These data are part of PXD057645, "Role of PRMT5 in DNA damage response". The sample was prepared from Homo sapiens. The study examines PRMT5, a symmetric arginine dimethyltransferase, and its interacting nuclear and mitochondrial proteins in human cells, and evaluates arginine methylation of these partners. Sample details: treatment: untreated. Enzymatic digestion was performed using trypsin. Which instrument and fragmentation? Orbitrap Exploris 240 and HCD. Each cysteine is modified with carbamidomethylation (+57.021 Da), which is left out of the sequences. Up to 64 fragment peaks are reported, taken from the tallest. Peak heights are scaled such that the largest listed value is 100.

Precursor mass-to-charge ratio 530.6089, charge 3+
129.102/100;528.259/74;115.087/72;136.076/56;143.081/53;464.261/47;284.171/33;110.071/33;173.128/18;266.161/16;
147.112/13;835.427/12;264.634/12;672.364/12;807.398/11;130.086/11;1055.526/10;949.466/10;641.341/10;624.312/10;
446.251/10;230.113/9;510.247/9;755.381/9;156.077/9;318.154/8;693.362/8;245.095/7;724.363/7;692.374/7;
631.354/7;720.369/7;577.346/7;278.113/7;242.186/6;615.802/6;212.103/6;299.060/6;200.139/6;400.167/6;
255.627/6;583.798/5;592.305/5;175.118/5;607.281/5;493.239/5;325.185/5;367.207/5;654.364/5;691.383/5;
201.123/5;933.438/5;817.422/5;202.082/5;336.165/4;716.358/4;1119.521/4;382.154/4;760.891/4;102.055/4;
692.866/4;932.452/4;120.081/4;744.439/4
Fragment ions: {"147.112": "y1", "284.171": "y2", "528.259": "y4", "264.634": "y4^2", "641.341": "y5", "755.381": "y6", "1119.521": "y9", "624.312": "y10^2", "724.363": "y12^2", "143.081": "b2", "230.113": "b3", "672.364": "b7", "835.427": "b8", "949.466": "b9", "129.102": "y1-H2O", "130.086": "y1-NH3", "266.161": "y2-H2O", "367.207": "y3-CH4SO", "464.261": "y4-CH4SO", "510.247": "y4-H2O", "577.346": "y5-CH4SO", "691.383": "y6-CH4SO", "1055.526": "y9-CH4SO", "615.802": "y10-NH3^2", "692.374": "y12-CH4SO^2", "212.103": "b3-H2O", "325.185": "b4-H2O", "817.422": "b8-H2O", "932.452": "b9-NH3", "115.087": "a2", "173.128": "int. SL-CO", "201.123": "int. SL", "202.082": "int. SN", "242.186": "int. LK", "245.095": "int. PM(+15.99)", "278.113": "int. NY", "382.154": "int. PM(+15.99)H", "493.239": "int. KSNY", "110.071": "immonium H", "136.076": "immonium Y"}
Candidate peptides:
1. AASLKSNYNLPM(+15.99)HK | high, 99%
Mods: oxidation on M12 | Theoretical neutral mass: 1588.8032 Da | Error: +1.1 ppm | Share of listed intensity explained: 84% | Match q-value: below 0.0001 | Order not shown by the fragments: S6-N7, P11-M12